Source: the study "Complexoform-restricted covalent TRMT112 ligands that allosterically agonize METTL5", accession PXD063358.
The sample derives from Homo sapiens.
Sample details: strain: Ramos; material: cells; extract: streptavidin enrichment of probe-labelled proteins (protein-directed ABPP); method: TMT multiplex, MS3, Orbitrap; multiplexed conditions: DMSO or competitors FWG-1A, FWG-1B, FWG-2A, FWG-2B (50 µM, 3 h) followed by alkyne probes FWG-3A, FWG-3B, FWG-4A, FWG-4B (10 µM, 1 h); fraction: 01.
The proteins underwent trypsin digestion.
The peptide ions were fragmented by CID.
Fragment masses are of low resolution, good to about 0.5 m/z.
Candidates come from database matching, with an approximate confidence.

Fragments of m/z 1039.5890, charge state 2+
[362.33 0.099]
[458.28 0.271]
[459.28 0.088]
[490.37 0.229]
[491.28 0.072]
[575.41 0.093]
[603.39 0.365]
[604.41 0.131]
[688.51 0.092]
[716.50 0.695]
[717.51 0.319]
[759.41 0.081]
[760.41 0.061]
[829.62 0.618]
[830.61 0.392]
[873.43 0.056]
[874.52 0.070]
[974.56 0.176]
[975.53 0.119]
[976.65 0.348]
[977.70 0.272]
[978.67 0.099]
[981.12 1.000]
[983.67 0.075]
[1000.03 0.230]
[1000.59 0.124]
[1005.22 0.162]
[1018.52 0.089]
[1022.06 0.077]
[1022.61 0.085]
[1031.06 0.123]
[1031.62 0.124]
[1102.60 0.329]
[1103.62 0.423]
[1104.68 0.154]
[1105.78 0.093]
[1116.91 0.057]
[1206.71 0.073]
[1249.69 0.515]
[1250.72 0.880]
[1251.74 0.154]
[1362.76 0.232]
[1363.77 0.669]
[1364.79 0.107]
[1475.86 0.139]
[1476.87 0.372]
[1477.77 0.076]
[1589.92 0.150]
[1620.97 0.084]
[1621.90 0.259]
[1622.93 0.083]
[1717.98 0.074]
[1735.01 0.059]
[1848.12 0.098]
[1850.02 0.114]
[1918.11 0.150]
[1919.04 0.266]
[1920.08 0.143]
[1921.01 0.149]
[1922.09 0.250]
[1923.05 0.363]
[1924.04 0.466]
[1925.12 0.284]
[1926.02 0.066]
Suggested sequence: (+304.21)-GQLLIFGATNWDLIGR, very high
Modified residues: a TMTpro tag on the N-terminus
Calculated mass: 2077.1645 Da
Backbone bonds with an ion: 10 of 15
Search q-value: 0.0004
Stretches of unproven order: G7-A8, W11-D12, L13-R16
Peak identities:
m/z 716.50: b4
m/z 829.62: b5
m/z 1249.69: y11
m/z 830.61: b5 M+1
m/z 603.39: b3
m/z 976.65: b6
m/z 1102.60: y10
m/z 717.51: b4 M+1
m/z 977.70: b6 M+1
m/z 458.28: y4
m/z 1362.76: y12
m/z 490.37: b2
m/z 974.56: y8
m/z 1475.86: y13
m/z 604.41: b3 M+1
m/z 975.53: y8 M+1
m/z 362.33: b1
m/z 575.41: a3
m/z 688.51: a4
m/z 459.28: y4 M+1
m/z 1620.97: b12
m/z 759.41: y6
m/z 491.28: b2 M+1
m/z 873.43: y7